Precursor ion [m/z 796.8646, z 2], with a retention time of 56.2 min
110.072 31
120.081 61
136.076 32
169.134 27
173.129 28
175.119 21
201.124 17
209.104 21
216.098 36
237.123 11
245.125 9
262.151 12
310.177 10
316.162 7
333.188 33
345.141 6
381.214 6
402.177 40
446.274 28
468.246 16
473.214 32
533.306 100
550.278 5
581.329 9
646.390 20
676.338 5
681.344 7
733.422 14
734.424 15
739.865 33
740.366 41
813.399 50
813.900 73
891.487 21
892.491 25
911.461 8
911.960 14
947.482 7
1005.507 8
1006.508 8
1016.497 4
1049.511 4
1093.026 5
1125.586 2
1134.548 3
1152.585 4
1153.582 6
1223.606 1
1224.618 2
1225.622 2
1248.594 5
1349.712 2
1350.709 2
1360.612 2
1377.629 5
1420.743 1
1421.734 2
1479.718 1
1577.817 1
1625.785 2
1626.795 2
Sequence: SQENENYFLSAYK
Probability correct: 99%
Not ruled out: nothing close
Molecular formula: C71H101N17O25; Share of listed intensity explained: 21%; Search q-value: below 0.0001; Protein match: Protein TASOR (Tasor, Q69ZR9); Observed mass: 1591.715 Da; Order not fixed by the main ion series: S1-Q2, N6-F8, Y12-K13
Marked peaks: 120.081 = imm. F | 136.076 = imm. Y | 216.098 = b_2 | 310.177 = y_2 | 345.141 = b_3 | 381.214 = y_3 | 468.246 = y_4 | 581.329 = y_5 | 1005.507 = y_8 | 1006.508 = y_8 isotope | 1134.548 = y_9 | 1248.594 = y_10 | 1360.612 = y_11-NH3 | 1377.629 = y_11

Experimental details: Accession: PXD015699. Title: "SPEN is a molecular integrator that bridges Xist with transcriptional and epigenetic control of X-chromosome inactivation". The sample originates from Mus musculus. Peptides were produced with trypsin as the protease. Acquisition: HCD on Q Exactive HF-X.